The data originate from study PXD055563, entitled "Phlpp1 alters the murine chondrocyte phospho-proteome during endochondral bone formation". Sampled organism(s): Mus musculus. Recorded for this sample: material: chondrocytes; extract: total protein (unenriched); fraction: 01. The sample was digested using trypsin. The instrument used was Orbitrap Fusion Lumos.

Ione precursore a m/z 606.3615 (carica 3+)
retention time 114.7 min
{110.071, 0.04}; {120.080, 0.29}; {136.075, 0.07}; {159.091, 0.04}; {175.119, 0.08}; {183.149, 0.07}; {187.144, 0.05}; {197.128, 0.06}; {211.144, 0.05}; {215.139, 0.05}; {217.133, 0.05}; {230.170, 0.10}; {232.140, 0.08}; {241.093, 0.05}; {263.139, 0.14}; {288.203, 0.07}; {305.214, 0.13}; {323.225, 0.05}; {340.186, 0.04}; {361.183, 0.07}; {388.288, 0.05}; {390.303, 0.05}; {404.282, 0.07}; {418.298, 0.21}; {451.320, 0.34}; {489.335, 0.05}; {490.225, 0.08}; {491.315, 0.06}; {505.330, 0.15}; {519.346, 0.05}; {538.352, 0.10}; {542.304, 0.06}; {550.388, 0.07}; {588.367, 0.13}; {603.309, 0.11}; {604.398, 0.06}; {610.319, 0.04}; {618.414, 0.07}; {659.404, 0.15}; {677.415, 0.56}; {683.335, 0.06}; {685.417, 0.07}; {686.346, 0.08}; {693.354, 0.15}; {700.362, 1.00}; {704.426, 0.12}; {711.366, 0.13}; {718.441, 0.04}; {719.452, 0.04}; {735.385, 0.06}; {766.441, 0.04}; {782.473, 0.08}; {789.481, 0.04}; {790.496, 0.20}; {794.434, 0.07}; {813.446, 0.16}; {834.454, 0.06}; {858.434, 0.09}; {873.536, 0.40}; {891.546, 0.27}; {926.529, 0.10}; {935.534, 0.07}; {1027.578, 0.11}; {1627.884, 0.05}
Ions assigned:
y6 700.362
b4 677.415
b6-H2O 873.536
b6 891.546
b1 418.298
b5 790.496
y7 813.446
b4-H2O 659.404
b2 505.330
cleaved tag 305.214
b3-H2O 588.367
y9 1027.578
y5 603.309
y8 926.529
y2 232.140
y1 175.119
y4 490.225
y3 361.183
int(LP-CO) 183.149
y6-NH3 683.335
int(IT-H2O) 197.128
int(LP) 211.144
int(IT) 215.139
int(IT-CO) 187.144
a1 390.303
int(PLE) 340.186
Top hit: [TMTpro]-LSTAITLLPLEEGR (high)
Modifications: a TMTpro tag on the N-terminus; Calculated monoisotopic mass: 1816.0631 Da; Error: -0.2 ppm; Matched intensity: 59%; Backbone bonds with an ion: 12 of 13; Taxon: Mus musculus; Measured neutral mass: 1816.063 Da; Order not fixed by the main ion series: T3-A4